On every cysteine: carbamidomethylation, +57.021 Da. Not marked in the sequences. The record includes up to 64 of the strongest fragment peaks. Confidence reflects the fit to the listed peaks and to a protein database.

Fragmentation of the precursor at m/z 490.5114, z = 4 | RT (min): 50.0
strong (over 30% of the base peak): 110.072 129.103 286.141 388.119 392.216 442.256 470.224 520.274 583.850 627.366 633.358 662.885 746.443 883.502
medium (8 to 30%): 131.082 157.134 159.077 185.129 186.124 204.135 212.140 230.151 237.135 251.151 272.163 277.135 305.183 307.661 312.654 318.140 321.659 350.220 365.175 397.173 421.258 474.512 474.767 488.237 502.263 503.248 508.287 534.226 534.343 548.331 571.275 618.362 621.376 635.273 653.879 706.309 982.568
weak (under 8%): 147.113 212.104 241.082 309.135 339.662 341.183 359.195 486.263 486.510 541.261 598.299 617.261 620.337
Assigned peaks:
y1: 147.113
y2: 204.135
y3: 305.183
y4: 392.216
y5: 520.274
y6: 633.358
y7: 746.443
y8: 883.502
y8++: 442.256
y9: 982.568
y10++: 548.331
y11++: 583.850
y12++: 627.366
y13++: 662.885
b2: 230.151
b3: 359.195
b4: 488.237
b5: 635.273
b5++: 318.140
b6: 706.309
b7++: 397.173
y1-H2O: 129.103
y2-H2O: 186.124
y5-H2O: 502.263
y5-NH3: 503.248
y12-H2O++: 618.362
y13-H2O++: 653.879
b2-H2O: 212.140
b3-H2O: 341.183
b4-H2O: 470.224
b5-CH4SO: 571.275
b5-H2O: 617.261
b5-H2O++: 309.135
b11-H2O++: 598.299
parent-CH4SO++++: 474.512
int AS-CO: 131.082
int AL-CO: 157.134
int AS: 159.077
int AL: 185.129
int VH: 237.135
int HI: 251.151
int SAL: 272.163
int LVH: 350.220
int ALVH: 421.258
int KEEM[+15.9949]: 534.226
imm. H: 110.072
parent-CH4SO++++ M+1: 474.767
Leading candidate: TKEEM[+15.9949]ASALVHILQSTGK
Estimated probability: 0.99
Modified residues: oxidation on M5; Formula: C83H143N23O29S; Error: +1.1 ppm; Cleavages seen: 16 of 17; From protein: Disabled homolog 2-interacting protein (DAB2IP, Q5VWQ8); Organism: Homo sapiens; Measured neutral mass: 1958.016 Da; Residues whose order the peaks leave open: T1-K2

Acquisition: Organism: Homo sapiens. Proteins were proteolysed with trypsin. Dissociation method: HCD.